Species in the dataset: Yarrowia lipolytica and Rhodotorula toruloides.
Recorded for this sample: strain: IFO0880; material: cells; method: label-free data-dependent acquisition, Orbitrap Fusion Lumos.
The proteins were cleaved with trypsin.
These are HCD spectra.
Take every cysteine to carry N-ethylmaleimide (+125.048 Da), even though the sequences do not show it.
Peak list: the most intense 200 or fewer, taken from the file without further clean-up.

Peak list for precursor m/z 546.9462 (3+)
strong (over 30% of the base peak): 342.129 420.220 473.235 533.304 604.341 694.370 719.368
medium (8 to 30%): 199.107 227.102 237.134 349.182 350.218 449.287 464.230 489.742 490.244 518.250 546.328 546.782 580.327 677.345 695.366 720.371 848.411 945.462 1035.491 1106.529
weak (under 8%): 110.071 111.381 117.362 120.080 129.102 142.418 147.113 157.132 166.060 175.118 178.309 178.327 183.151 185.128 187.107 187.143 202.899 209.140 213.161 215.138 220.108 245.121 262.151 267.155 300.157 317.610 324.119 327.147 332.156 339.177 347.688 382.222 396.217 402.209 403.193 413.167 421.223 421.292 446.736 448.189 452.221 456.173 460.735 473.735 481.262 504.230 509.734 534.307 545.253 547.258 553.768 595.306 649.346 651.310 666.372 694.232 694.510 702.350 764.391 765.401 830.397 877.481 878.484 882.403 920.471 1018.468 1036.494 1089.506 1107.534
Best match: VHLVMNPEDAIASSR
Estimated confidence: firm, 99%
Next best: none found
PTMs: none | Matched intensity: 83% | Bonds covered: 13 of 14 | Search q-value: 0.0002 | Neutral mass: 1637.817 Da
Peak annotations:
| m/z | ion |
|---|---|
| 110.071 | imm H |
| 157.132 | int AI-CO |
| 175.118 | y1 |
| 185.128 | int AI |
| 199.107 | int PE-CO |
| 209.140 | a2 |
| 213.161 | int LV |
| 227.102 | int PE |
| 237.134 | b2 |
| 245.121 | y2-NH3 |
| 262.151 | y2 |
| 267.155 | y5²⁺ |
| 300.157 | int DAI |
| 324.119 | int PED-H2O |
| 332.156 | y3-NH3 |
| 339.177 | b6-NH3²⁺ |
| 342.129 | int PED |
| 347.688 | b6²⁺ |
| 349.182 | y3 |
| 350.218 | b3 |
| 396.217 | b7²⁺ |
| 402.209 | y4-H2O |
| 403.193 | y4-NH3 |
| 413.167 | int PEDA |
| 420.220 | y4 |
| 421.223 | y4 isotope |
| 421.292 | a4 |
| 449.287 | b4 |
| 452.221 | b8-NH3²⁺ |
| 456.173 | int NPED |
| 460.735 | b8²⁺ |
| 464.230 | y9-H2O²⁺ |
| 473.235 | y9²⁺ |
| 473.735 | y9²⁺ isotope |
| 481.262 | int HLVM |
| 509.734 | b9-NH3²⁺ |
| 518.250 | b9²⁺ |
| 533.304 | y5 |
| 534.307 | y5 isotope |
| 545.253 | b10-NH3²⁺ |
| 553.768 | b10²⁺ |
| 580.327 | b5 |
| 604.341 | y6 |
| 666.372 | a6 |
| 677.345 | b6-NH3 |
| 694.370 | b6 |
| 719.368 | y7 |
| 720.371 | y7 isotope |
| 830.397 | y8-H2O |
| 848.411 | y8 |
| 920.471 | b8 |
| 945.462 | y9 |
| 1018.468 | b9-NH3 |
| 1035.491 | b9 |
| 1036.494 | b9 isotope |
| 1089.506 | b10-NH3 |
| 1106.529 | b10 |
| 1107.534 | b10 isotope |